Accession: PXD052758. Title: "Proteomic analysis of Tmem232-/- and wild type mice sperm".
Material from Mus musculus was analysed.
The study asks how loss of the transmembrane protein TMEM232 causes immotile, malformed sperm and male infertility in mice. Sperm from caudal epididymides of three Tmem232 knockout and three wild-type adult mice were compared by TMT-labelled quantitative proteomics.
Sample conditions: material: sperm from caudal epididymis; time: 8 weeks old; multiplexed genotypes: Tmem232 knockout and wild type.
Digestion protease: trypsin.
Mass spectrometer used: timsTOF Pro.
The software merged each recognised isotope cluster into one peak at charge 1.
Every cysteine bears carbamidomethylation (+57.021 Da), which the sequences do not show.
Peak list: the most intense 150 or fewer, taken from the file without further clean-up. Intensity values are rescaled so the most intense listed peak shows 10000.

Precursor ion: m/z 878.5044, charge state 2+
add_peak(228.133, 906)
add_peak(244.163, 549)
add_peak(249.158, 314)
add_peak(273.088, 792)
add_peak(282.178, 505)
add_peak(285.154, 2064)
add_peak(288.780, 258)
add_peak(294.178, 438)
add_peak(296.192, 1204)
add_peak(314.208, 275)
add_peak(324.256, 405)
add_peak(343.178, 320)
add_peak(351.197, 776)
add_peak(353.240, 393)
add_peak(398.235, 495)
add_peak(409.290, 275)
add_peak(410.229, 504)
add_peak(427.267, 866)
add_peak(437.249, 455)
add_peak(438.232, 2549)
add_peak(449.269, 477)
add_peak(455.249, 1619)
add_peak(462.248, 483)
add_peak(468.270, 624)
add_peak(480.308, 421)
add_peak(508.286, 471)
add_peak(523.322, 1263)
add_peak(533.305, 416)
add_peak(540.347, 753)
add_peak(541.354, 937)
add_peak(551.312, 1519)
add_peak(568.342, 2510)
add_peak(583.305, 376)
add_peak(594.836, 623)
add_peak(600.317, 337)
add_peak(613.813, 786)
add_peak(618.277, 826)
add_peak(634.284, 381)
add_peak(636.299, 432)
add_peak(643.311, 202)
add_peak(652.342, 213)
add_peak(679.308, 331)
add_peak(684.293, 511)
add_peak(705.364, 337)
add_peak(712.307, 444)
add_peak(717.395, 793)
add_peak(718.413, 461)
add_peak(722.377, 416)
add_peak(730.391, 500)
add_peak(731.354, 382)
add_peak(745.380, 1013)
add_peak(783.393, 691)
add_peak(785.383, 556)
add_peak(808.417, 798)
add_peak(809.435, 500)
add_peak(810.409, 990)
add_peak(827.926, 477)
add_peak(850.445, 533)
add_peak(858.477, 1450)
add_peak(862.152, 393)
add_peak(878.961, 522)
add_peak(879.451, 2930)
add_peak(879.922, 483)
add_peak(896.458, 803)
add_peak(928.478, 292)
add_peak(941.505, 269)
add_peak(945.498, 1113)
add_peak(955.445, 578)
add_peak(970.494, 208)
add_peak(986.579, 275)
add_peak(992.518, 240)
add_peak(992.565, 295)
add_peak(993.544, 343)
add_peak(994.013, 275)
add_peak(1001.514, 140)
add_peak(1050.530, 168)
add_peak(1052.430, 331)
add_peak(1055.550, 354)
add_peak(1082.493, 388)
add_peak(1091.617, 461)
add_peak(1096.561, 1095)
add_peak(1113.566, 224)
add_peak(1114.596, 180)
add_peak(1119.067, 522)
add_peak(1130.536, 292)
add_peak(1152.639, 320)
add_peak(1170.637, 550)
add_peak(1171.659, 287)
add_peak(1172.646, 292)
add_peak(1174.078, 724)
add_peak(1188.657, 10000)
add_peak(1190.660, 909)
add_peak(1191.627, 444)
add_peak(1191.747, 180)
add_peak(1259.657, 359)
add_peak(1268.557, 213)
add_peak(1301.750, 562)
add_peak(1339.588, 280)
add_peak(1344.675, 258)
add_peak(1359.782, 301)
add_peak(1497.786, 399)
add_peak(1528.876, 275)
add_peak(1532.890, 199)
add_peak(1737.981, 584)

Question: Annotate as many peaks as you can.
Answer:
- 244.163: y2
- 808.417: y7
- 992.518: y9
- 1091.617: y10
- 1188.657: y11
- 594.836: y11²⁺
- 1301.750: y12
- 1528.876: y15
- 228.133: b2
- 285.154: b3
- 398.235: b4
- 568.342: b6
- 1170.637: y11-H2O
- 437.249: b5-H2O
- 438.232: b5-NH3
- 551.312: b6-NH3
- 540.347: a6

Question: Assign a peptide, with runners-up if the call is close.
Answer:
#1 NLGIGIPVLASNYISPK	very high